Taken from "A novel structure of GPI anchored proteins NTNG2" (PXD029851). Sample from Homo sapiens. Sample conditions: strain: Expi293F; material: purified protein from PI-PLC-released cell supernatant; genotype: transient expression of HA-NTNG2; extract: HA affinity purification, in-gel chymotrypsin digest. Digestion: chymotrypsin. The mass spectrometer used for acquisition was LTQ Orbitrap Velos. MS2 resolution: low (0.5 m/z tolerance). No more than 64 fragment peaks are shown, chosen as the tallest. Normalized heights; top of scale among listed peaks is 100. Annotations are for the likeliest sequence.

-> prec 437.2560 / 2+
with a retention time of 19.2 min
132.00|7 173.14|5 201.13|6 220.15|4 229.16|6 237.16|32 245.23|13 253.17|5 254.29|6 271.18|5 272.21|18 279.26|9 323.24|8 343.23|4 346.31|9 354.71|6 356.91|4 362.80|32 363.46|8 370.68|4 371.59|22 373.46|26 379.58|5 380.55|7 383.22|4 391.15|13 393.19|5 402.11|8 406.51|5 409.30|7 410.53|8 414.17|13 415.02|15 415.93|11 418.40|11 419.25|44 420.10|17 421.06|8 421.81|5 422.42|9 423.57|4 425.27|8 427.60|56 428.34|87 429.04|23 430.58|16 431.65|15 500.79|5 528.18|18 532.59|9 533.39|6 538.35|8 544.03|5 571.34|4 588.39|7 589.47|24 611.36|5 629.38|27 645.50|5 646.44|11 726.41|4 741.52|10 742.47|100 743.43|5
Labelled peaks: 245.23 = y2 or b2 | 373.46 = y3 or b3 | 428.34 = precursor-H2O++ | 611.36 = b5-H2O | 629.38 = b5 or y5 | 726.41 = y6-H2O | 742.47 = b6 | 743.43 = b6 13C
Match: EDKQKIL
P(correct): 85%
Other possibilities: anything else (15%)
Mods: none
Formula: C38H68N10O13
Mass error: +0.8 ppm
Share of listed intensity explained: 30%
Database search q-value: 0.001
Measured neutral mass: 872.497 Da
Peptide ends: one end was not made by the enzyme